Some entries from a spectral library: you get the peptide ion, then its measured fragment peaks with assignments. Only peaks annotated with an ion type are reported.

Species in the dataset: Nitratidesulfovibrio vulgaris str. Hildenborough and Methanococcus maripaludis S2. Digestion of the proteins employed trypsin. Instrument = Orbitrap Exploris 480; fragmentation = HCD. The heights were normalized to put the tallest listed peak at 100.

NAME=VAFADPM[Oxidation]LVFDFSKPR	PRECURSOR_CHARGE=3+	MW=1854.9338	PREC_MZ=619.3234
m/z, int, label
104.053, 7, imm M
120.081, 71, imm F
143.118, 56, a2
171.113, 40, b2
175.120, 5, y1
191.119, 19, int AF-CO
219.114, 19, int AF
245.097, 19, int PM[Oxidation]
272.173, 16, y2
290.151, 3, int AFA
318.183, 11, b3
334.141, 16, int FAD
358.180, 13, int PM[Oxidation]L
360.121, 5, int DPM[Oxidation]
400.270, 6, y3
405.176, 4, int AFAD
448.738, 4, y7 2+
457.251, 11, int PM[Oxidation]LV
473.208, 7, int DPM[Oxidation]L
487.303, 10, y4
628.328, 7, y10 2+
634.371, 25, y5
644.858, 35, y11-CH4SO 2+
676.858, 100, y11 2+
702.373, 9, y12-CH4SO 2+
719.347, 8, int PM[Oxidation]LVFD
734.371, 17, y12 2+
737.891, 7, y13-CH4SO 2+
748.339, 5, b7
749.399, 21, y6
769.892, 13, y13 2+
811.424, 7, y14-CH4SO 2+
843.425, 12, y14 2+
861.421, 5, b8
878.949, 8, y15 2+
896.466, 70, y7
995.536, 35, y8
1108.622, 24, y9
1288.708, 6, y11-CH4SO
1352.710, 6, y11
Certainty: firm

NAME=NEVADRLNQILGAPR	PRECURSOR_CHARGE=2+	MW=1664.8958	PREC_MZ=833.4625
m/z, int, label
175.120, 23, y1
201.124, 21, int EV-CO
229.119, 10, int EV
244.094, 15, b2
255.147, 28, y2-NH3
272.173, 13, y2
343.163, 9, b3
383.198, 8, y4-NH3
400.230, 12, y4
513.325, 9, y5
569.349, 97, y10 2+
685.340, 6, b6
711.917, 40, y13 2+
824.452, 20, p-H2O 2+
824.948, 100, p-NH3 2+
868.498, 8, y8
981.578, 11, y9
1153.595, 11, b10
1266.694, 8, b11
1306.717, 14, y12-NH3
1323.707, 6, b12
1394.739, 20, b13
Certainty: firm

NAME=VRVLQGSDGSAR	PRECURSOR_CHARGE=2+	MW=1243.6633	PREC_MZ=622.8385
m/z, int, label
101.072, 12, imm Q
112.088, 6, imm R-NH3
158.093, 10, y1-NH3
175.120, 46, y1
239.151, 30, b2-NH3
246.158, 7, y2
256.177, 12, b2
338.223, 18, b3-NH3
390.211, 96, y4
451.302, 10, b4-NH3
468.333, 6, b4
488.214, 8, y5-NH3
564.796, 7, y11-NH3 2+
596.397, 7, b5
613.835, 66, p-H2O 2+
649.294, 26, y7
777.349, 20, y8
855.472, 100, b8
890.432, 24, y9
912.494, 7, b9
989.500, 38, y10
999.535, 13, b10
1042.569, 11, a11
1070.571, 21, b11
Certainty: good